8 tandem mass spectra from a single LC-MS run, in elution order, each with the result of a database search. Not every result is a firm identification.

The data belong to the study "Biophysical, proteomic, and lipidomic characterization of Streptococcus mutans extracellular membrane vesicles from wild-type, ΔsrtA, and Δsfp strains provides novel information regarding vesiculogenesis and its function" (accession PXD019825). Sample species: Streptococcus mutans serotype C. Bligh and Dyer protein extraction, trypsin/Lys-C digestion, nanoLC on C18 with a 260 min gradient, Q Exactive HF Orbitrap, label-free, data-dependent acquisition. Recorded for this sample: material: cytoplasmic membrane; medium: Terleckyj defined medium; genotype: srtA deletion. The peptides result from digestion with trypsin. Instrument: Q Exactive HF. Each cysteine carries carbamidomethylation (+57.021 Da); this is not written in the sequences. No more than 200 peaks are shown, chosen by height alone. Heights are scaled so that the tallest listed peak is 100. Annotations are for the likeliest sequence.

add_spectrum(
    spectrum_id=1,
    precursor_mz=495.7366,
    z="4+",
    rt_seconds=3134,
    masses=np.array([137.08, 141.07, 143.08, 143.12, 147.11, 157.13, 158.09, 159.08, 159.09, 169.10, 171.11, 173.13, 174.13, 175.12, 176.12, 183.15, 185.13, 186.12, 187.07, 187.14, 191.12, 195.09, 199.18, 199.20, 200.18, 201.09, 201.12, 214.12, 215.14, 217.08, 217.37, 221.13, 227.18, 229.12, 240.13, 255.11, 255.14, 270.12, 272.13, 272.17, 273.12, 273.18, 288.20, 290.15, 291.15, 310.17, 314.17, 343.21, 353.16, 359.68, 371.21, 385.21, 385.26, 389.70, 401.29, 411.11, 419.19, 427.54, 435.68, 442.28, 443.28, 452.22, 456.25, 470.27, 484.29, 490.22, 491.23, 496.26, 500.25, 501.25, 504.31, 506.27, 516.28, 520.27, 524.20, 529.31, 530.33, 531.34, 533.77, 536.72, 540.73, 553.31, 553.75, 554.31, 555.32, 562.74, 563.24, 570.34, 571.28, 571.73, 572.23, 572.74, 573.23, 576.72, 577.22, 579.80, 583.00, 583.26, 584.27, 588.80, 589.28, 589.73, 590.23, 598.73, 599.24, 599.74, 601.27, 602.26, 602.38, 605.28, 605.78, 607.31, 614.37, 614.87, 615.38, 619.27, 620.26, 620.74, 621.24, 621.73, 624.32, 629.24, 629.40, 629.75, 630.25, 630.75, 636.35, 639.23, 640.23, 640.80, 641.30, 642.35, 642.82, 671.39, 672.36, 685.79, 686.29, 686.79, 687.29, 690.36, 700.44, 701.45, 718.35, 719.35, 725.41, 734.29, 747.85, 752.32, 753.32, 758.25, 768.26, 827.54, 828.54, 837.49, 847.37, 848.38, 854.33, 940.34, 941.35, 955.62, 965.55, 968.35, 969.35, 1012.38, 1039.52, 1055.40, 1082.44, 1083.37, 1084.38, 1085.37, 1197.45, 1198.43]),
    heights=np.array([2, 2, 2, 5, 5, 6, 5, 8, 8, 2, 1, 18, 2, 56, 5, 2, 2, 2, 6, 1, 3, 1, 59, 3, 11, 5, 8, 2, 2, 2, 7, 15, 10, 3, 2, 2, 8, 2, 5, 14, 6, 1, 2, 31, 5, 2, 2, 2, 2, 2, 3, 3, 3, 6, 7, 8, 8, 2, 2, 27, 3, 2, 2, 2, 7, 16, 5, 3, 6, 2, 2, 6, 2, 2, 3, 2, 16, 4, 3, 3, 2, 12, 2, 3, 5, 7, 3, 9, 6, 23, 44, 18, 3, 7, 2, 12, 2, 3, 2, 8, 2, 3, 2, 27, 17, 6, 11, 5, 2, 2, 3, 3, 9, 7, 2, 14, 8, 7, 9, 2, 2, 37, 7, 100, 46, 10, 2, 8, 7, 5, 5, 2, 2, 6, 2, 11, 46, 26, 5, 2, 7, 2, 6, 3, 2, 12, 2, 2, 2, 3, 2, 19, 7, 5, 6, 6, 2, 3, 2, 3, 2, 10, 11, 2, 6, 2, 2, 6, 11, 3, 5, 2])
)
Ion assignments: y1+ (175.12), b12++ (598.73), y4+ (442.28), b12++ M+1 (599.24), a2+ (221.13), y2+ (272.17), y5-NH3+ (553.31), b6+ (601.27), y5+ (570.34), y2-NH3+ (255.14), b12++ M+2 (599.74), y6+ (671.39), y12++ M+1 (641.30), y1-NH3+ (158.09), y12++ (640.80), y1+ M+1 (176.12), y11++ M+1 (605.78), b12-H2O++ (589.73), b6-H2O+ (583.26), y4+ M+1 (443.28), y3+ (385.26), y11++ (605.28), b12-H2O++ M+1 (590.23), y2+ M+1 (273.18)
Ranking:
#1 TFHTGGVASNADITQGLPR with a calcium ion in place of two protons (+37.947 Da); the site is not settled: 90%
Measured neutral mass: 1978.917 Da

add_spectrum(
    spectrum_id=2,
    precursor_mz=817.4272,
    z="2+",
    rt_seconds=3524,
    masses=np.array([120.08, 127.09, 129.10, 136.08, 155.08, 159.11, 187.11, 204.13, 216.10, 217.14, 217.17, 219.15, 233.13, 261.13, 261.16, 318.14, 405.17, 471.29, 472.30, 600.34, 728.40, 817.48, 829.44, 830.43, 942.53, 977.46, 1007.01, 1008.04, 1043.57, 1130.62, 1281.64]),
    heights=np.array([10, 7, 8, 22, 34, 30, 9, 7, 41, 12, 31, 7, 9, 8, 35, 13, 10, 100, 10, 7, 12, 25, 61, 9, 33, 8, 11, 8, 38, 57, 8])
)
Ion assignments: y5+ (471.29), y8+ (829.44), y11+ (1130.62), y10+ (1043.57), y3+ (261.16), internal GP (155.08), y9+ (942.53), a2+ (159.11), imm Y (136.08), internal GPY (318.14), y7+ (728.40), internal GPYS (405.17), y5+ M+1 (472.30), b2+ (187.11), y1-H2O+ (129.10), y6+ (600.34), y2+ (204.13), internal GP-CO (127.09)
Ranking:
#1 SVGPYSTITQQ(+0.98)PLGGK: 90%
#2 SVGPYSTITQ(+0.98)QPLGGK: 5%
Mods: deamidation on Q11
Molecular formula: C72H116N18O25
Mass error: +2.4 ppm
Measured neutral mass: 1632.840 Da

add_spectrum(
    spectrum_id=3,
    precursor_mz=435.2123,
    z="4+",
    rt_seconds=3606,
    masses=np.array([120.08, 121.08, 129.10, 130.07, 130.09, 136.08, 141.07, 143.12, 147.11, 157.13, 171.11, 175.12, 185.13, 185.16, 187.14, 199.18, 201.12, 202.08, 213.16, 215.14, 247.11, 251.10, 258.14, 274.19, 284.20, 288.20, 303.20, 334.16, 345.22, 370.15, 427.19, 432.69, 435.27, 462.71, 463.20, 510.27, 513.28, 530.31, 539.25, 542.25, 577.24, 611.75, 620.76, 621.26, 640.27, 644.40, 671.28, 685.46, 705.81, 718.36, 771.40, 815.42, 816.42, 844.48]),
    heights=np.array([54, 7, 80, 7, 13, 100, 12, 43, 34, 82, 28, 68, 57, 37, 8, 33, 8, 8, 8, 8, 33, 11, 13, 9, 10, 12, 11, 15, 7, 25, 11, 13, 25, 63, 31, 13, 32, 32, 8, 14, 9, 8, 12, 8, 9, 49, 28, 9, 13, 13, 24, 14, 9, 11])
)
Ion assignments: a2+ (157.13), y1+ (175.12), b2+ (185.13), y5+ (530.31), y5-NH3+ (513.28), y14++ (671.28), y8+ (815.42), y7+ (718.36), y13++ (620.76), b3+ (284.20), y8+ M+1 (816.42), y12++ (577.24), y2+ (274.19), y13-H2O++ (611.75), y13++ M+1 (621.26), internal SGG (202.08), y3+ (345.22)
Ranking:
#1 IAVLTSGGDAPGMNAAVR with a calcium ion in place of two protons (+37.947 Da); the site is not settled: 90%
Measured neutral mass: 1736.820 Da

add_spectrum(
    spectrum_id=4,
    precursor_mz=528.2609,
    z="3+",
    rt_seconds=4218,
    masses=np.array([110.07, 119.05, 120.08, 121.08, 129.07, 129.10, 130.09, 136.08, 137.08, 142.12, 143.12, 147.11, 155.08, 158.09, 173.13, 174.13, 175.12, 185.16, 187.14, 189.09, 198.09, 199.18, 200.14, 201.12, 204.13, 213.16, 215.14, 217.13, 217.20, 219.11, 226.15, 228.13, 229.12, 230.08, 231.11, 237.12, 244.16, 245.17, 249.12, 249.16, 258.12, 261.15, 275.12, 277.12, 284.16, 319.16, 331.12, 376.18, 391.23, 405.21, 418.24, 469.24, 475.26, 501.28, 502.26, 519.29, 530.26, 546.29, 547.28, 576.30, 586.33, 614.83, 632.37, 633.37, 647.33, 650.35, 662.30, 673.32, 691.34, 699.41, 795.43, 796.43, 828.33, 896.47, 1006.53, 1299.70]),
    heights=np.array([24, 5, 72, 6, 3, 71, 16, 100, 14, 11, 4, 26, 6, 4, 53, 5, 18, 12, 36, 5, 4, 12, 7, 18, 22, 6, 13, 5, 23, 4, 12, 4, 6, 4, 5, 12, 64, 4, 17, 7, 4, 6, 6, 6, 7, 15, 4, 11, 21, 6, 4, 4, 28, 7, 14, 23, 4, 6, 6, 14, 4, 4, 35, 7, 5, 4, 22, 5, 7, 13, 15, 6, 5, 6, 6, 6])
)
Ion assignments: imm F (120.08), y5+ (475.26), y1+ (175.12), y3+ (319.16), y6+ (576.30), y7+ (691.34), b3-H2O+ (284.16), imm F M+1 (121.08), b2+ (189.09), y7-H2O+ (673.32), y4+ (418.24), y1-NH3+ (158.09)
Ranking:
#1 TSIVFDEVDTGVSGR as its M+1 isotope: 90%
Mods: none
Molecular formula: C67H108N18O26
Measured neutral mass: 1581.761 Da (M+1 peak)

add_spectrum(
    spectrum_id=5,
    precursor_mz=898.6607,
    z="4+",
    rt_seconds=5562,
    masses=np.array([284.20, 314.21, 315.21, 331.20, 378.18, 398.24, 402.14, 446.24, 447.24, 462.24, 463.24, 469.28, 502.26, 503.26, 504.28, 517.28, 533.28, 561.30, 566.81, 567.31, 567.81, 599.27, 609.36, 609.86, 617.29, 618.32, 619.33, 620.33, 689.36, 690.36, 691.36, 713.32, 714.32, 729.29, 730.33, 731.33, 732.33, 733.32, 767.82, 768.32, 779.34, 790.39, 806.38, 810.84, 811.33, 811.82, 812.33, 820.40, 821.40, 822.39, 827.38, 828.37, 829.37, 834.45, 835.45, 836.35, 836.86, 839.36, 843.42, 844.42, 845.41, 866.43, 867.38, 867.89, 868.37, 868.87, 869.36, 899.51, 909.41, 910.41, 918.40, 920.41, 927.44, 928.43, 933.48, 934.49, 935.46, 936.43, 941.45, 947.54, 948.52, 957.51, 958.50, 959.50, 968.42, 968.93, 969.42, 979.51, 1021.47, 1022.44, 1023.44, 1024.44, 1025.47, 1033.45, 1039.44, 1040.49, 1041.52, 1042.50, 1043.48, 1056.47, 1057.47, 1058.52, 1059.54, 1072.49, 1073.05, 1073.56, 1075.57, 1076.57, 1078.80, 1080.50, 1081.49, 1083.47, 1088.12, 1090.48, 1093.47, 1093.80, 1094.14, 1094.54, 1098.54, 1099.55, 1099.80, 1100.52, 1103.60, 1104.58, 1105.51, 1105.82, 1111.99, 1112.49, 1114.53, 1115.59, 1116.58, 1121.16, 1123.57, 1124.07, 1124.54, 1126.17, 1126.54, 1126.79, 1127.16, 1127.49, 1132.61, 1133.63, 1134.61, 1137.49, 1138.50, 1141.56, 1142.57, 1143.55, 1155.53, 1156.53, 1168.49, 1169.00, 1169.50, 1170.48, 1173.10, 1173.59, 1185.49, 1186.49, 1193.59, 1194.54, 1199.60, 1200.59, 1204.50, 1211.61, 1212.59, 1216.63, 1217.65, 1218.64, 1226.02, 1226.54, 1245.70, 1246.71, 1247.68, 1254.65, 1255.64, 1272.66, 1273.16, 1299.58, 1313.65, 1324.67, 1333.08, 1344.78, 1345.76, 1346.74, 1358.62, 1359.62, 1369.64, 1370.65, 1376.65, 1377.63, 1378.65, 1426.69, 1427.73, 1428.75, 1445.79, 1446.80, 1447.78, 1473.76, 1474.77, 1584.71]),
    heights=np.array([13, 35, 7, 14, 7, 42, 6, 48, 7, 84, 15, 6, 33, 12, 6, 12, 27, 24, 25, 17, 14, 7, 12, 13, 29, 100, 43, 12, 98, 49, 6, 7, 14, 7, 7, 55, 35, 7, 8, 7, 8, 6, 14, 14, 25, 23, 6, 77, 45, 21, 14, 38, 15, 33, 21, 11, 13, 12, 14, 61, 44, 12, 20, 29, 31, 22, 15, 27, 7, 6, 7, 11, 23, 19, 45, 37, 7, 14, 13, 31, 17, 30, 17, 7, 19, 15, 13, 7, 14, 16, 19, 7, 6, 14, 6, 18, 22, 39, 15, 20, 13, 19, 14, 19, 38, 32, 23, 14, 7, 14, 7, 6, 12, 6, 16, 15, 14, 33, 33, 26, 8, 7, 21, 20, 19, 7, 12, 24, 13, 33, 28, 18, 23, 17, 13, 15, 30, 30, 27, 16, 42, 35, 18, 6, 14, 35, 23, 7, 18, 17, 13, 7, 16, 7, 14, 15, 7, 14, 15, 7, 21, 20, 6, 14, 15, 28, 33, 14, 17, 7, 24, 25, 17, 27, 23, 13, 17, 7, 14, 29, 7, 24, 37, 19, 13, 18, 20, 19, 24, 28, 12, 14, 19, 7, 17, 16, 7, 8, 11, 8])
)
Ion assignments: no assignments
Ranking: unknown
Measured neutral mass: 3590.614 Da

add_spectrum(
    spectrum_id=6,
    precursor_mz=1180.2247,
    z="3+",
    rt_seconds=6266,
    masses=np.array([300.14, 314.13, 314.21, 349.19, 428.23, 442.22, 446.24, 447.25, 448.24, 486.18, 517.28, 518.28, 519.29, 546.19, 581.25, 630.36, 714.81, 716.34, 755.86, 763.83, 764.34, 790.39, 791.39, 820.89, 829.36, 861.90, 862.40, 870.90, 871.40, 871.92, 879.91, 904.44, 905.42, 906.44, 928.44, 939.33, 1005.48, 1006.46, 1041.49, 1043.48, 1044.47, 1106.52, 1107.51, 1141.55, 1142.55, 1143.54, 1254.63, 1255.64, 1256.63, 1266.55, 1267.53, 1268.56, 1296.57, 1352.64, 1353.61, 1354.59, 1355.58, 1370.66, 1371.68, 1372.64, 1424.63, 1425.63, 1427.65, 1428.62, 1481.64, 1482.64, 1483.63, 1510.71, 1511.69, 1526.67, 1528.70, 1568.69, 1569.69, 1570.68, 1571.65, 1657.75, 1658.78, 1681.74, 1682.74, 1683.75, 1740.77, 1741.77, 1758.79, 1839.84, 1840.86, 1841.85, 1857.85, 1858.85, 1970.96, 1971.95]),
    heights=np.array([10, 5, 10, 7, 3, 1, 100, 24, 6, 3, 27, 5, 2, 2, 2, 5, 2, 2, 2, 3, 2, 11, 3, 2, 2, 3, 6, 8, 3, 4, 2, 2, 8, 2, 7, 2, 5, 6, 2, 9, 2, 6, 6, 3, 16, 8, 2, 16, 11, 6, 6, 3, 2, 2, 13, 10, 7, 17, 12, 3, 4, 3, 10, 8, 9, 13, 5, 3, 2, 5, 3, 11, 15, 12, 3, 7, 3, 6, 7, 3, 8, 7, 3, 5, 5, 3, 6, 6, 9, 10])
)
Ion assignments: y4+ (446.24), y5+ (517.28), y4+ M+1 (447.25), b12+ (1370.66), b11+ (1255.64), b10+ (1142.55), y15+ M+1 (1569.69), y14+ M+1 (1482.64), y12+ (1353.61), y15+ M+2 (1570.68), y15+ (1568.69), y7+ (790.39), internal APM (300.14), b18+ M+1 (1971.95), b3+ (314.21), b9+ (1043.48), y14+ (1481.64), b18+ (1970.96), b16-H2O++ (870.90), b16-H2O+ (1740.77), b16-H2O+ M+1 (1741.77), b8+ (928.44), y16+ M+1 (1682.74), y3+ (349.19), b15+ (1657.75), y11+ (1266.55), y10+ (1106.52), b17+ (1857.85), y16+ (1681.74), b17+ M+1 (1858.85), y5+ M+1 (518.28), y14+ M+2 (1483.63), y6+ (630.36), b17-H2O+ M+1 (1840.86), b17-H2O+ (1839.84), y9+ (1005.48), y13+ (1424.63), y7+ M+1 (791.39), b17-H2O+ M+2 (1841.85), b16+ (1758.79), y13+ M+1 (1425.63), y16+ M+2 (1683.75), b14+ (1528.70), b14-H2O+ (1510.71), y4-H2O+ (428.23), b14-H2O++ (755.86), b15-NH3++ (820.89), y8+ (904.44), b28++ (1511.69), b12-H2O+ (1352.64), b16++ (879.91), y5+ M+2 (519.29)
Ranking:
#1 TIVFNTN(+0.98)HDVLDGTETVISGASCTTNCLAPMAK: 50%
#2 TIVFN(+0.98)TNHDVLDGTETVISGASCTTNCLAPMAK: 45%
Measured neutral mass: 3537.652 Da

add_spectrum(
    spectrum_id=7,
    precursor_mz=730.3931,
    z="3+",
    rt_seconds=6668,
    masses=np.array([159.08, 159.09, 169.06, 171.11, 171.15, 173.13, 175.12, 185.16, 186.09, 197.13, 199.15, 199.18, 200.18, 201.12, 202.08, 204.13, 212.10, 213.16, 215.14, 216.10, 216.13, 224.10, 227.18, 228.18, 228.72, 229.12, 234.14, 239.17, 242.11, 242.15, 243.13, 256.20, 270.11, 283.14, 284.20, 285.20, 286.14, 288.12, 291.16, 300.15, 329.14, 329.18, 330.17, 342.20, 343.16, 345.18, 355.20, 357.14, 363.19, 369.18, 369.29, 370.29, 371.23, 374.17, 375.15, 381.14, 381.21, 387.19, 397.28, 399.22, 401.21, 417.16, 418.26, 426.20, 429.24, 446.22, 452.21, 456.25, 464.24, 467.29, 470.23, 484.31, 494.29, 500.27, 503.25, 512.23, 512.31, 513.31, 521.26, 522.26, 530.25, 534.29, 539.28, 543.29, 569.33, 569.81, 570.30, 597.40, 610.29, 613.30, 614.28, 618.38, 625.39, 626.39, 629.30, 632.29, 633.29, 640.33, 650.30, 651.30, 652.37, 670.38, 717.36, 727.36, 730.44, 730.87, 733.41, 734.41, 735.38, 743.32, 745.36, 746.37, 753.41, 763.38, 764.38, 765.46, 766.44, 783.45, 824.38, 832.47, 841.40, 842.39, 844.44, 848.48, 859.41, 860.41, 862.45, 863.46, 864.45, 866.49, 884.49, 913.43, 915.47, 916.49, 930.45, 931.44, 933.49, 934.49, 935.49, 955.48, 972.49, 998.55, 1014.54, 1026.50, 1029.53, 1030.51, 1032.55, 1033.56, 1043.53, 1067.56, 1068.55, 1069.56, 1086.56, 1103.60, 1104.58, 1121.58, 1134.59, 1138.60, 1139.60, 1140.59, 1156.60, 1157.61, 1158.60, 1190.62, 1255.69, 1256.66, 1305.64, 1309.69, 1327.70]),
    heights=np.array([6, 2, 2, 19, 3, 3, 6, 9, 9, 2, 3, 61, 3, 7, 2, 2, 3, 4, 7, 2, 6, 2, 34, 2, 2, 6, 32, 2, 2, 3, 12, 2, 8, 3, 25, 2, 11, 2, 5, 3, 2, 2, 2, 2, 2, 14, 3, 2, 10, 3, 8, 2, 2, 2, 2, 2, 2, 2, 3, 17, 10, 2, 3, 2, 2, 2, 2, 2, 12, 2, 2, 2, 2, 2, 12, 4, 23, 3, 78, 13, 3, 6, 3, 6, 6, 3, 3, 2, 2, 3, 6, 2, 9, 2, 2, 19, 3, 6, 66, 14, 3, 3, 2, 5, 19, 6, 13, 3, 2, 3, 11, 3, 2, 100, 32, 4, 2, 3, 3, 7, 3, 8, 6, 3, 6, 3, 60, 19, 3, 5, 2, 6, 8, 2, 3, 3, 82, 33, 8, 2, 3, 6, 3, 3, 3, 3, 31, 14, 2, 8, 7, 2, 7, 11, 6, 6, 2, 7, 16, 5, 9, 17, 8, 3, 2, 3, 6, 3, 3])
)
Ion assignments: y7+ (763.38), y9+ (933.49), y5+ (521.26), y6+ (650.30), a2+ (199.18), y8+ (862.45), b2+ (227.18), y9+ M+1 (934.49), y7+ M+1 (764.38), y2+ (234.14), y10+ (1032.55), b3+ (284.20), b5+ (512.31), y6-H2O+ (632.29), internal IG (171.11), y8+ M+1 (863.46), internal IGID (399.22), b12+ (1157.61), b12-H2O+ (1139.60), y6+ M+1 (651.30), y10+ M+1 (1033.56), y3-H2O+ (345.18), y5+ M+1 (522.26), internal LE (243.13), y4+ (464.24), y5-H2O+ (503.25), y11+ (1103.60), internal GID (286.14), y7-H2O+ (745.36), y3+ (363.19), internal VL-CO (185.16), b6+ (625.39), y9-H2O+ (915.47), internal EGT-H2O (270.11), a4+ (369.29), y9+ M+2 (935.49), b11+ (1086.56), internal LE-CO (215.14), internal ID-CO (201.12), y2-H2O+ (216.13), internal GT (159.08), y11-H2O++ (543.29), y13+ (1305.64), y8-H2O+ (844.44), internal ID (229.12), b9-H2O+ (866.49), b8-H2O+ (765.46), internal VL (213.16), a2+ M+1 (200.18), b8+ (783.45), y12+ (1190.62), b13+ (1256.66), b14+ (1327.70), y6-H2O+ M+1 (633.29), internal AVA (242.15), b4+ (397.28), internal LEG (300.15), y21-H2O++ (1029.53), b14-H2O+ (1309.69), b5+ M+1 (513.31), y10-H2O+ (1014.54), y7-H2O+ M+1 (746.37), internal EGT (288.12), internal IDL (342.20), b2+ M+1 (228.18), b9+ (884.49), internal GTTN(+0.98) (375.15), b6+ M+1 (626.39), a6+ (597.40), b3+ M+1 (285.20), internal DLGT (387.19), b5-H2O+ (494.29), y4-H2O+ (446.22), y4-NH3++ (224.10), internal SAVA (329.18), a5+ (484.31), a4+ M+1 (370.29), a3+ (256.20)
Ranking:
#1 IIGIDLGTTN(+0.98)SAVAVLEGTESK: 55%
#2 IIGIDLGTTNSAVAVLEGTESK as its M+1 isotope: 40%
Measured neutral mass: 2188.157 Da

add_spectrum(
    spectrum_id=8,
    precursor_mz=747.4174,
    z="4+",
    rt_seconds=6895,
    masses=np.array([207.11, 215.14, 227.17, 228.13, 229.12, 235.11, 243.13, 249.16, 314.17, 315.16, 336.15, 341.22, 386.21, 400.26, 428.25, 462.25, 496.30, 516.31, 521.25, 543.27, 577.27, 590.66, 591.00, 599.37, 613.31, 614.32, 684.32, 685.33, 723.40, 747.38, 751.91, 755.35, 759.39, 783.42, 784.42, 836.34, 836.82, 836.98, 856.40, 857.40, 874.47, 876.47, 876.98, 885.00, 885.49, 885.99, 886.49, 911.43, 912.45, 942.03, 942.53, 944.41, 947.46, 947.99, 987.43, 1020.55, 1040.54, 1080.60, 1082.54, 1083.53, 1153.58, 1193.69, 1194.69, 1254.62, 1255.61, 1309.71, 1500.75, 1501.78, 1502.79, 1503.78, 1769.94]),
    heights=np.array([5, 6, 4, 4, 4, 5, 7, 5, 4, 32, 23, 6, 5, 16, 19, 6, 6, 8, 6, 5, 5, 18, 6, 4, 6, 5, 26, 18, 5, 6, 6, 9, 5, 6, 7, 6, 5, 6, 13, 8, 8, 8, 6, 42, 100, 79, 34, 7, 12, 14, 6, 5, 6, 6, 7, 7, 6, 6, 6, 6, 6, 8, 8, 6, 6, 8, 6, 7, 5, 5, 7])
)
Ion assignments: y16++ (885.49), y16++ M+1 (885.99), y16++ M+2 (886.49), b3+ (315.16), internal TAY (336.15), b4+ (428.25), y16+++ (590.66), a4+ (400.26), y17++ (942.03), y16-H2O++ (876.47), y10+ (1193.69), y10+ M+1 (1194.69), y16+ (1769.94), y16-H2O++ M+1 (876.98), y16+++ M+1 (591.00), internal PGIGH (462.25), y13++ (751.91), y17++ M+1 (942.53), internal NLI (341.22), y9+ (1080.60), y12++ (723.40), internal GIG (228.13)
Ranking:
#1 LSNLIEVTAYIPGIGHN(+0.98)LQEHSVVLIR: 85%
Mods: deamidation on N17
Molecular formula: C135H220N36O40
Mass error: +3.9 ppm
Measured neutral mass: 2985.640 Da